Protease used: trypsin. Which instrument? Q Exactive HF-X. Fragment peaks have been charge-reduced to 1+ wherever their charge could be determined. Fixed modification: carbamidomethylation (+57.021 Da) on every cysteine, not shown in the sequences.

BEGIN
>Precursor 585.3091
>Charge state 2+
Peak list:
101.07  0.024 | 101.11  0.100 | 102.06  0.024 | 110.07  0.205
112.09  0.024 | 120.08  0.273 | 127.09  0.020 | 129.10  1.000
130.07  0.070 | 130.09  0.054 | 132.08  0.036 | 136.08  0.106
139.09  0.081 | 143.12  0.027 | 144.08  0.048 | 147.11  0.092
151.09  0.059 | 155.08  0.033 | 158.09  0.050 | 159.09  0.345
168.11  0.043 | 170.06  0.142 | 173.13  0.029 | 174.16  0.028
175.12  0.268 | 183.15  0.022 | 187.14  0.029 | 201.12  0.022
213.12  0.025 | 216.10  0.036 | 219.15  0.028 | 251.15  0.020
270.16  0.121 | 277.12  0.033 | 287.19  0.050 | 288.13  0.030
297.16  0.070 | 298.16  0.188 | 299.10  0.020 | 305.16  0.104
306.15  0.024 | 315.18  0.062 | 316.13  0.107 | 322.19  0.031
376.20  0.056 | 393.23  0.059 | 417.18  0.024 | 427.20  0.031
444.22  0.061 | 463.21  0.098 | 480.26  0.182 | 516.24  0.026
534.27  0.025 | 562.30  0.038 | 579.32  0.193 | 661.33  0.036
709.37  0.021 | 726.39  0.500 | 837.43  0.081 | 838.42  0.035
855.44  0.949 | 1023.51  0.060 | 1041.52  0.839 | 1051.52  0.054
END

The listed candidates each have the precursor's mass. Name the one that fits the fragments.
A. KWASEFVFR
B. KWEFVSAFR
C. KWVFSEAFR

Candidate B: KWEFVSAFR. A count of matched b and y ions gives 5 for A, 10 for B and 6 for C.

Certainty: 99%
Identified fragments: 101.11 [a1]; 102.06 [imm E]; 112.09 [imm R-17]; 120.08 [imm F]; 158.09 [y1-17]; 159.09 [imm W]; 175.12 [y1]; 277.12 [int EF]; 287.19 [a2]; 298.16 [b2-17]; 305.16 [y2-17]; 315.18 [b2]; 322.19 [y2]; 376.20 [y3-17]; 393.23 [y3]; 427.20 [b3-17]; 444.22 [b3]; 480.26 [y4]; 562.30 [y5-17]; 579.32 [y5]; 709.37 [y6-17]; 726.39 [y6]; 837.43 [y7-18]; 838.42 [y7-17]; 855.44 [y7]; 1023.51 [y8-18]; 1041.52 [y8]